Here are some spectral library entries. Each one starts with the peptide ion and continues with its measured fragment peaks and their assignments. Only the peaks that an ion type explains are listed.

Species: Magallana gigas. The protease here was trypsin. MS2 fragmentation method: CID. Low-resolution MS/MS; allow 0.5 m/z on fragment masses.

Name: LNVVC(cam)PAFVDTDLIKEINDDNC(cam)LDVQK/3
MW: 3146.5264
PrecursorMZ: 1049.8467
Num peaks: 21
327.30 6 b3
426.42 3 b4
569.31 2 b5-NH3
586.27 5 b5
796.08 3 y13^2
876.40 4 y7
908.43 13 b16^2 or y23^3
909.14 4 y15^2
983.54 2 b9-NH3
991.53 2 y8
1016.92 4 y17^2
1074.63 3 y18^2
1124.14 7 y19^2
1197.87 6 y20^2
1198.52 3 b11-H2O
1220.56 3 y10
1233.27 3 y21^2
1281.86 93 y22^2
1361.90 100 y23^2
1411.36 50 y24^2
1460.65 6 y25^2
Probability correct: 99%